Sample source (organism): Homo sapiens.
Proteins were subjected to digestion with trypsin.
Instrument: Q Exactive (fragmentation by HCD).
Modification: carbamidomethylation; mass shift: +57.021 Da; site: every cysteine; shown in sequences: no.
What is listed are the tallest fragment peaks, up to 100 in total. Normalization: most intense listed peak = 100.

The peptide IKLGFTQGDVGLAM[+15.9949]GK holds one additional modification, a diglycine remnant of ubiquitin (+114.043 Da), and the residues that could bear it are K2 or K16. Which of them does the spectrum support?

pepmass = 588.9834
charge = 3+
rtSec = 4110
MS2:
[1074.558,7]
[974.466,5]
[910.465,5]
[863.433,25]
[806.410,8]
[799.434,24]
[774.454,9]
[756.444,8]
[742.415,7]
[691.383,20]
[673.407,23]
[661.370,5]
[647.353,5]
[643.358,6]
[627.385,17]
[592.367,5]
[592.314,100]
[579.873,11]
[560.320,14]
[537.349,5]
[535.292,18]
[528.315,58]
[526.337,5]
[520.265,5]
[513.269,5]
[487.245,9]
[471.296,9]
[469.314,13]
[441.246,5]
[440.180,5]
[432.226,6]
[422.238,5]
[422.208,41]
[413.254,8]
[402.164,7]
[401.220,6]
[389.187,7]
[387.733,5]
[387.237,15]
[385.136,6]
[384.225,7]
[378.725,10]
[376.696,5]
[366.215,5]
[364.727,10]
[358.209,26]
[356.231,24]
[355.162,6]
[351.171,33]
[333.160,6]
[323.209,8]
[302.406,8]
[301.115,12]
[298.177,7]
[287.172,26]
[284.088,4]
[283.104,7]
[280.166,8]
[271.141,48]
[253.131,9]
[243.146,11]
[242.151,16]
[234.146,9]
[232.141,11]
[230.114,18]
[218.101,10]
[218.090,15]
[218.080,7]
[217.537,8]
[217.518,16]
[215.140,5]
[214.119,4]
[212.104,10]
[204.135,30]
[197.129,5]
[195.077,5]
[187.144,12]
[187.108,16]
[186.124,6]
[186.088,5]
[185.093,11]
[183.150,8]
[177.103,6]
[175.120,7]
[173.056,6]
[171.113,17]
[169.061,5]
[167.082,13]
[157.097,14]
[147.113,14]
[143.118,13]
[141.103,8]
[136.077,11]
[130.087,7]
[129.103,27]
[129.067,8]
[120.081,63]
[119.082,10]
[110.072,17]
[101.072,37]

The evidence from y3 at 351.171, y4 at 422.208 and y6 at 592.314 fits K2 and not K16. With the modification at K2, the peptide reads IK[+114.0429]LGFTQGDVGLAM[+15.9949]GK.

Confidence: secure
Explained peaks:
mz,ion
101.072,immonium Q
120.081,immonium F
129.103,y1-H2O
130.087,y1-NH3
147.113,y1
186.124,y2-H2O
187.108,y2-NH3
204.135,y2
242.151,internal GLA
287.172,y3-CH4SO
301.115,internal QGD
333.160,y3-H2O
351.171,y3
356.231,b2
358.209,y4-CH4SO
378.725,b6-H2O²⁺
387.733,b6²⁺
389.187,internal GLAM[+15.9949]
402.164,internal TQGD
413.254,internal K[+114.0429]LG
422.208,y4
469.314,b3
471.296,y5-CH4SO
487.245,y10-H2O²⁺
526.337,b4
528.315,y6-CH4SO
535.292,y5
560.320,internal K[+114.0429]LGF
592.314,y6
627.385,y7-CH4SO
673.407,b5
691.383,y7
742.415,y8-CH4SO
756.444,b6-H2O
774.454,b6
799.434,y9-CH4SO
806.410,y8
863.433,y9
974.466,y10-NH3
1074.558,b9